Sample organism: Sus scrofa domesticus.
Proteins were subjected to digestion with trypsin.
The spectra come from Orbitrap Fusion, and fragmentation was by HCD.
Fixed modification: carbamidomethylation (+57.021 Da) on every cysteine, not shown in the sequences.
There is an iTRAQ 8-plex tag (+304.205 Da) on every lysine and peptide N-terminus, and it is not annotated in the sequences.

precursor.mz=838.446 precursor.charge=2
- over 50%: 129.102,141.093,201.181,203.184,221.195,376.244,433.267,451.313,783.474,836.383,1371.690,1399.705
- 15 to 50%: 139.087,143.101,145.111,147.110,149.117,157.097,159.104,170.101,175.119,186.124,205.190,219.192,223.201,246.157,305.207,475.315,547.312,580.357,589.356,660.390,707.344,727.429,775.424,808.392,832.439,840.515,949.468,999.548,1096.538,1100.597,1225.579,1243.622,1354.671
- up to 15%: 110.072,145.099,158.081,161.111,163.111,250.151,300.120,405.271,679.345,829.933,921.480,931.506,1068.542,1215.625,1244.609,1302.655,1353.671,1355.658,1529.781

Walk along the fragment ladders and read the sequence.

The precursor m/z of 838.446 at charge 2+ translates to a neutral mass of 1674.877 Da.

y ions, from the C-terminus, starting at water plus a proton (19.018):
y1 451.313: +432.295 = K(+304.21)
y2 580.357: +129.044 = E
y3 727.429: +147.072 = F
y4 840.515: +113.086 = L/I
y? 1243.622: +403.107 = residues not identified by this step
The last y ion falls 432.26 short of MH+, which corresponds to Q with the terminal +304.21

b ladder as read from the N-terminus, with a proton (1.007) as the base:
b1 433.267: +432.260 = Q with the terminal +304.21
b2 547.312: +114.045 = N
b3 707.344: +160.032 = C(+57.02)
b4 836.383: +129.039 = E
b5 949.468: +113.085 = L/I
b6 1096.538: +147.070 = F
b7 1225.579: +129.041 = E
Mass difference, last b ion to MH+ minus H2O: 432.30 = K(+304.21)

The matched peptide is QNCELFEK, calculated mass 1674.886 Da. The steps do not tell L from I, so the letters chosen there are not shown by the ladders.

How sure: 0.99
Fragment ions: 433.267 = b1 | 836.383 = b4 | 451.313 = y1 | 949.468 = b5 | 547.312 = b2 | 727.429 = y3 | 1225.579 = b7 | 1096.538 = b6 | 808.392 = a4 | 580.357 = y2 | 1243.622 = y7 | 707.344 = b3 | 840.515 = y4 | 405.271 = a1 | 829.933 = prec-NH3++ | 679.345 = a3 | 1068.542 = a6